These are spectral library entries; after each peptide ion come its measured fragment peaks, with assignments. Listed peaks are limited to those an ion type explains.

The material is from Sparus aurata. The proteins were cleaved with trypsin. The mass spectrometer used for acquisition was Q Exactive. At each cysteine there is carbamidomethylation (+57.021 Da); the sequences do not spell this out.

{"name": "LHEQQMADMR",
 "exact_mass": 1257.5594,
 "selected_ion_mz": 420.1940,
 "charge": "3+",
 "m_z": [88.039, 101.071, 102.055, 104.053, 110.071, 158.092, 175.118, 223.154, 245.623, 251.149, 254.628, 267.107, 289.131, 306.158, 310.143, 380.191, 492.221, 508.249, 619.279, 623.261, 636.307],
 "RelativeIntensity": [3, 16, 6, 40, 11, 5, 19, 4, 5, 26, 8, 3, 7, 100, 6, 15, 35, 14, 4, 11, 13],
 "annotation": ["imm D", "imm Q", "imm E", "imm M", "imm H", "y1-NH3+", "y1+", "a2+", "b4-H2O++", "b2+", "b4++", "int. HE", "y2-NH3+", "y2+", "b5-NH3++", "b3+", "y4+", "b4+", "b5-NH3+", "y5+", "b5+"]}
Confidence: 99%

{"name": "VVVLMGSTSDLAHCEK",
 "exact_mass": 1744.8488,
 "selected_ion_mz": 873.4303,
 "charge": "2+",
 "m_z": [129.102, 147.112, 171.148, 185.164, 199.143, 213.159, 276.154, 298.211, 312.226, 344.198, 383.299, 411.294, 436.184, 443.267, 573.242, 644.279, 668.285, 724.826, 725.325, 757.362, 774.362, 959.421, 1060.474, 1147.501, 1186.512, 1204.520, 1335.562, 1448.644, 1547.710],
 "RelativeIntensity": [11, 8, 41, 14, 100, 15, 6, 88, 16, 6, 9, 29, 20, 11, 37, 16, 16, 7, 8, 20, 7, 16, 15, 19, 10, 91, 55, 28, 10],
 "annotation": ["y1-H2O+", "y1+", "a2+", "int. VL-CO", "b2+", "int. VL", "y2+", "b3+", "int. VVL", "int. VLM", "a4+", "b4+", "y3+", "int. VVLM", "y4+", "y5+", "y12++", "y13++", "y13++ M+1", "y6+", "y14++", "y8+", "y9+", "y10+", "y11-H2O+", "y11+", "y12+", "y13+", "y14+"]}
Confidence: 99%

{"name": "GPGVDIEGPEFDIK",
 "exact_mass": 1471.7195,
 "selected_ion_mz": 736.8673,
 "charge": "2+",
 "m_z": [120.081, 127.087, 129.102, 130.086, 147.113, 155.082, 212.103, 227.103, 254.150, 260.197, 283.177, 311.171, 369.176, 375.223, 408.187, 426.198, 489.199, 522.292, 748.386, 805.409, 916.438, 934.453, 1047.531, 1162.562],
 "RelativeIntensity": [14, 40, 23, 16, 28, 41, 64, 11, 13, 24, 100, 22, 23, 15, 16, 24, 24, 16, 33, 64, 21, 60, 24, 54],
 "annotation": ["imm F", "a2+", "y1-H2O+", "y1-NH3+", "y1+", "b2+", "b3+", "int. PE", "int. PGV", "y2+", "a4+", "b4+", "int. PGVD", "y3+", "b5-H2O+", "b5+", "int. PEFD", "y4+", "y6+", "y7+", "y8-H2O+", "y8+", "y9+", "y10+"]}
Confidence: 99%

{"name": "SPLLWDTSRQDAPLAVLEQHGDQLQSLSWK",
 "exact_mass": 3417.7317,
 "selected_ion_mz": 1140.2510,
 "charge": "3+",
 "m_z": [282.180, 298.175, 333.191, 411.259, 420.223, 620.338, 649.828, 685.835, 705.347, 748.395, 826.424, 989.540, 1129.569, 1134.579, 1161.587, 1215.597, 1298.643, 1299.635, 1352.656, 1370.669, 1426.703, 1555.734, 1651.828, 1668.826, 1669.833, 1750.909, 1993.026, 2121.093],
 "RelativeIntensity": [29, 63, 58, 44, 66, 35, 35, 23, 24, 21, 45, 26, 22, 45, 88, 26, 68, 100, 21, 70, 21, 32, 24, 29, 33, 31, 29, 28],
 "annotation": ["int. APL", "b3+", "y2+", "b4+", "y3+", "y5+", "y11++", "b12++", "y12-NH3++", "y6+", "b15++", "y8+", "b20++", "p-NH3+++", "y10+", "b22++", "y11+", "b11+", "b12-H2O+", "b12+", "y12+", "y13+", "b15+", "y14+", "y14+ M+1", "b16+", "b18+", "b19+"]}
Confidence: 99%